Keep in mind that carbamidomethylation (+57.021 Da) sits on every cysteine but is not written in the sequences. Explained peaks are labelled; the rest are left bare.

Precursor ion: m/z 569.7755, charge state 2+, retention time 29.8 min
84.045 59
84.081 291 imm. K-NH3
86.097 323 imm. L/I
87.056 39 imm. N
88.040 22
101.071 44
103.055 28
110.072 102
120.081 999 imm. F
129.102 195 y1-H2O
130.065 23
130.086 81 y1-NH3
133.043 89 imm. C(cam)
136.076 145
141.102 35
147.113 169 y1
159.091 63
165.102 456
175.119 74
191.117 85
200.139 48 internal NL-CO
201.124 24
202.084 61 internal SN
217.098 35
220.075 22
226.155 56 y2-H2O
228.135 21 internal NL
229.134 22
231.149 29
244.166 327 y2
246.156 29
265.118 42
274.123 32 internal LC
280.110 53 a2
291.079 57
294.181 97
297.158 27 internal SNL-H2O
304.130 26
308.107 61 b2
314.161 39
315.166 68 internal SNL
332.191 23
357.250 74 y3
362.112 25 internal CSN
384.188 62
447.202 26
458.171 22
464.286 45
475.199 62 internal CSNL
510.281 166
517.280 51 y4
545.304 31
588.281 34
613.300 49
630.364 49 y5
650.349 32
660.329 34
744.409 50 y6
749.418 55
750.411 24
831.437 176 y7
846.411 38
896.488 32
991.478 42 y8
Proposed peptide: FCSNLCLPK, probability 99%
Modified residues: only the fixed ones
Elemental formula: C49H79N13O14S2
Calculated monoisotopic mass: 1137.5311 Da
Precursor error: +4.7 ppm
Organism: Homo sapiens
Precursor neutral mass: 1137.536 Da
Stretches of unproven order: none

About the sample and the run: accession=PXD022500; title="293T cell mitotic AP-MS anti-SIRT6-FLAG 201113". Material from Homo sapiens was analysed. Conditions of this sample: strain: HEK293T; material: cells; treatment: paclitaxel (mitotic arrest); time: mitosis; medium: DMEM with 10% fetal bovine serum; extract: anti-FLAG immunoprecipitation, in-gel digest. The proteins had been digested by trypsin. Fragmentation: HCD; instrument: Q Exactive HF.